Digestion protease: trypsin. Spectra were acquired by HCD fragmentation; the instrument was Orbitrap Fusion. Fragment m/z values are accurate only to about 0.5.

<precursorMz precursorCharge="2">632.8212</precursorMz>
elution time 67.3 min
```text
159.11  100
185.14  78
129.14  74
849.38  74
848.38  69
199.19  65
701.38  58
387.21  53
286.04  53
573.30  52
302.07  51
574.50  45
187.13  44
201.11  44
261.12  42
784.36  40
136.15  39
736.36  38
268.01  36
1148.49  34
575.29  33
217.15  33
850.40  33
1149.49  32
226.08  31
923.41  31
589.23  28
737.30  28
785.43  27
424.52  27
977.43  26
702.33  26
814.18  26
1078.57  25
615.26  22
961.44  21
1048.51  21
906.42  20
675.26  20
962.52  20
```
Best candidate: DTSIM[Oxidation]QWRVI
Confidence: near certain
PTMs: oxidation on M5; Molecular formula: C55H89N15O17S; Calculated mass: 1263.6282 Da; Backbone bonds with an ion: 6 of 9; Protein's organism: Mus musculus; Residues whose order the peaks leave open: D1-T2, R8-I10
Fragment ions: {"Imm-W": 159.11, "b2": 217.15, "b3-H2O": 286.04, "y3": 387.21, "y6++": 424.52, "y4": 573.30, "b6-NH3": 675.26, "y5": 701.38, "y5 13C": 702.33, "y6": 848.38, "y7": 961.44, "y8": 1048.51}